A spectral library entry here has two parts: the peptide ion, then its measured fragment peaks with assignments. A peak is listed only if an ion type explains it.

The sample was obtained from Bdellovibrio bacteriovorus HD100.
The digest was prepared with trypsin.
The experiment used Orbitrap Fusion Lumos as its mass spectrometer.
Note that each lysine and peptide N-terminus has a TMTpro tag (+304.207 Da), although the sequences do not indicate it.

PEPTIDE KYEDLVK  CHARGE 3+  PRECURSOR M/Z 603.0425
305.214	30	cleaved tag
451.319	100	y1
515.315	10	b3++
550.388	71	y2
572.828	69	b4++
629.371	25	b5++
663.472	40	y3
678.903	19	b6++
778.498	15	y4
907.545	10	y5
1070.607	17	y6
1144.646	16	b4
Posterior probability: 0.99

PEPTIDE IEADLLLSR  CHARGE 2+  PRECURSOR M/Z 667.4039
305.214	15	cleaved tag
358.208	8	y3-NH3
375.236	7	y3
390.303	13	a1
418.298	24	b1
488.320	8	y4
601.402	100	y5
658.398	15	precursor-H2O++
733.403	67	b4
787.465	33	y7
846.491	41	b5
916.511	27	y8
959.576	26	b6
Posterior probability: 0.99

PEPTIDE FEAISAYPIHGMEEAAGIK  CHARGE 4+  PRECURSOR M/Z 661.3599
110.071	6	immonium H
136.076	9	immonium Y
282.705	3	y2++
305.214	4	cleaved tag
348.203	3	internal PIH
451.320	100	y1
452.282	5	b1
455.170	3	internal HGME
536.264	2	internal PIHGM
564.404	10	y2
581.325	15	b2
621.425	30	y3
652.362	37	b3
665.303	4	internal PIHGME
692.461	7	y4
717.390	7	b10++
745.901	10	b11++
765.445	13	b4
811.420	6	b12++
834.468	6	b5-H2O
852.478	6	b5
875.942	10	b13++
905.504	8	b6-H2O
923.515	12	b6
940.464	25	b14++
975.982	11	b15++
976.483	15	b15++ M+1
1011.502	3	b16++
1011.999	5	b16++ M+1
1040.012	7	b17++
1040.514	10	b17++ M+1
1058.583	2	a7
1086.579	15	b7
1296.714	6	b9
Posterior probability: 0.99

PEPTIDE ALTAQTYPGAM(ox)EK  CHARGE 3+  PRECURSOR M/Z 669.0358
136.075	57	immonium Y
200.102	8	internal AQ
226.119	16	internal PGA
305.214	27	cleaved tag
348.256	8	a1
373.155	11	internal PGAM(ox)
376.251	31	b1
444.759	31	y6-CH4SO++
451.320	77	y1
476.758	100	y6++
489.337	30	b2
572.375	19	b3-H2O
580.363	39	y2
590.383	71	b3
643.412	15	b4-H2O
661.420	62	b4
663.400	23	y3-CH4SO
727.400	14	y3
789.475	40	b5
791.461	17	y5-CH4SO
855.461	13	y5
872.515	48	b6-H2O
888.514	53	y6-CH4SO
890.528	43	b6
952.510	25	y6
1035.585	9	b7-H2O
Posterior probability: 0.99